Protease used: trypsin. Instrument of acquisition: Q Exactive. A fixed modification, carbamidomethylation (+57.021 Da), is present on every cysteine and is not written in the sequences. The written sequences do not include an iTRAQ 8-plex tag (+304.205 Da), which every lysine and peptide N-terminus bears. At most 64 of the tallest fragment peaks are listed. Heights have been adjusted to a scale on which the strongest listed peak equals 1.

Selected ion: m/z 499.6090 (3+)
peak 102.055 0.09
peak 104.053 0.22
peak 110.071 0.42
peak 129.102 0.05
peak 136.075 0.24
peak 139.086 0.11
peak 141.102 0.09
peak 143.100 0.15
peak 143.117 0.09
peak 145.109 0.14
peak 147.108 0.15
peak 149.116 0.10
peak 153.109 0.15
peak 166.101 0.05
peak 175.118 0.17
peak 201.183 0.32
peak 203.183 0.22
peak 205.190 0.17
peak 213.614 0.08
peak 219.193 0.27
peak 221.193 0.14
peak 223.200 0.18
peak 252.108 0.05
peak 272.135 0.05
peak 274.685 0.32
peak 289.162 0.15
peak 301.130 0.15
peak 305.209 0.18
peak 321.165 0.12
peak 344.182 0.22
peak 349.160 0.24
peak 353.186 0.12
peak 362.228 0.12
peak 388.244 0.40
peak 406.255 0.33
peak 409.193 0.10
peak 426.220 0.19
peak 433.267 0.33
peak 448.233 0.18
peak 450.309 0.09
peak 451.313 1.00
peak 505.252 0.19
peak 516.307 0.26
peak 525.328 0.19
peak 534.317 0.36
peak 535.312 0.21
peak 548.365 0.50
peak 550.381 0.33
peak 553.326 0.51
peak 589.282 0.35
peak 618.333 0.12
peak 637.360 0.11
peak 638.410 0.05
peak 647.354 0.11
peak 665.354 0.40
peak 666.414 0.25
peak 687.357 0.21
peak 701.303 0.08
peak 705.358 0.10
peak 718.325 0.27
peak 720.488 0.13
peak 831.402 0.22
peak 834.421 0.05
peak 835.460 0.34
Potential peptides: {"TFLLEYHNR": "99%"}
Modified residues: only the fixed ones
Bond coverage: 8 of 8
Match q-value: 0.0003
Neutral mass: 1495.805 Da
Order taken from the database: none
Annotated peaks:
102.06 E immonium
110.07 H immonium
136.08 Y immonium
175.12 y1+
213.61 y3++
272.14 y2-NH3+
289.16 y2+
406.26 b1+
409.19 y3-NH3+
426.22 y3+
525.33 a2+
535.31 b2-H2O+
553.33 b2+
589.28 y4+
638.41 a3+
666.41 b3+
701.30 y5-NH3+
718.33 y5+
831.40 y6+